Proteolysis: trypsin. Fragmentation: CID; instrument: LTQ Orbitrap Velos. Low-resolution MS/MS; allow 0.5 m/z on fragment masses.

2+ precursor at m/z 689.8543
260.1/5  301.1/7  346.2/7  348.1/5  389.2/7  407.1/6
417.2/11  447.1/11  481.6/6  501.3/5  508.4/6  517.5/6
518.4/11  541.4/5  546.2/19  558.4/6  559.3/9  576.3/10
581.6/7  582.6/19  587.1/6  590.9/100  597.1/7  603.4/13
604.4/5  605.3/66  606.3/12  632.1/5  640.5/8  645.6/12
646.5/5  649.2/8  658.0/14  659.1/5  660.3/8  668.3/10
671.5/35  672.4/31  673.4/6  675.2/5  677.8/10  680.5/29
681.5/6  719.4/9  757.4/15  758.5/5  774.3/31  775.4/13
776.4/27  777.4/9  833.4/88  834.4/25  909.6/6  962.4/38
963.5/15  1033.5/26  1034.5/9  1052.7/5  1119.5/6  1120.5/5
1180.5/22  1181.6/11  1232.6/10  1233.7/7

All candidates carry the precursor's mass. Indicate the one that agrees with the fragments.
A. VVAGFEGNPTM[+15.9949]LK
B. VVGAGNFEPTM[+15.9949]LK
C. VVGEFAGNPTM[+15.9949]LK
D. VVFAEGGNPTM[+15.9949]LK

Answer D: VVFAEGGNPTM[+15.9949]LK.

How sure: 99%
Assigned peaks:
260.1: y2
407.1: y3
605.3: y5
719.4: y6
776.4: y7
833.4: y8
962.4: y9
481.6: y9^2
1033.5: y10
517.5: y10^2
1180.5: y11
590.9: y11^2
640.5: y12^2
346.2: b3
417.2: b4
546.2: b5
603.4: b6
660.3: b7
774.3: b8
1119.5: b11
1232.6: b12
757.4: b8-NH3
604.4: b6 isotope
606.3: y5 isotope
775.4: b8 isotope
777.4: y7 isotope
834.4: y8 isotope
963.5: y9 isotope
1034.5: y10 isotope
1120.5: b11 isotope
1181.6: y11 isotope
1233.7: b12 isotope